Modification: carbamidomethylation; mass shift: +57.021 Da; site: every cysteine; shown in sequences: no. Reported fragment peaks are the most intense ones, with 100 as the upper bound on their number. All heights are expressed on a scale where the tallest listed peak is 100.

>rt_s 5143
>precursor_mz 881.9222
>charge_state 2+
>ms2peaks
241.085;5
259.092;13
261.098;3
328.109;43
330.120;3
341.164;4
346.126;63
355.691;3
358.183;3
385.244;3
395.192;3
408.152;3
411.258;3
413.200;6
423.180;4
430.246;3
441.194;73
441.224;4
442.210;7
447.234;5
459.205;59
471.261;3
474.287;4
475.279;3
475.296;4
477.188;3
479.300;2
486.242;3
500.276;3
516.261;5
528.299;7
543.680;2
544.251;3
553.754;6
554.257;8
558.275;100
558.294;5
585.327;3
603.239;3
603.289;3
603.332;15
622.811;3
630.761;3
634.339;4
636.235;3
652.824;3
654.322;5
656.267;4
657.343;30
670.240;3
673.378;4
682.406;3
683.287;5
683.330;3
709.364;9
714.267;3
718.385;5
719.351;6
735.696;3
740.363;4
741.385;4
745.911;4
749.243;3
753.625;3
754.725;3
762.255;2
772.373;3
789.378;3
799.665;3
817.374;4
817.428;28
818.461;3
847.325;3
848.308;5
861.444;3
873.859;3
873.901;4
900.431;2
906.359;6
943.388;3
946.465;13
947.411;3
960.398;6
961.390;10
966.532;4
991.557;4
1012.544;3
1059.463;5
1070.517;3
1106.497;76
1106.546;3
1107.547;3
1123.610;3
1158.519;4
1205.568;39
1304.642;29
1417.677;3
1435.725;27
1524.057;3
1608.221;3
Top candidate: (ac)-SESLVVCEVDEDLVK (prob. 99%)
Modified residues: acetylation on the N-terminus
Molecular formula: C74H123N17O30S
Intensity explained: 67%
Bond coverage: 9 of 14
Observed mass: 1761.830 Da
Stretches of unproven order: S1-E2, V9-D10, D12-K15
Peak assignments:
- 241.09: b2-H2O
- 259.09: b2
- 328.11: b3-H2O
- 346.13: b3
- 441.19: b4-H2O
- 459.21: b4
- 474.29: y4
- 553.75: y9^2+
- 554.26: y9^2+ M+1
- 558.28: b5
- 585.33: y5-H2O
- 603.29: y10^2+
- 603.33: y5
- 652.82: y11^2+
- 657.34: b6
- 709.36: y12^2+
- 789.38: a7
- 817.37: b7
- 817.43: y7
- 946.47: y8
- 1106.50: y9
- 1205.57: y10
- 1304.64: y11

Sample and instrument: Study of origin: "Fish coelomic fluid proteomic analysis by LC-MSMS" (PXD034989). Digest: trypsin. Source instrument: timsTOF Pro.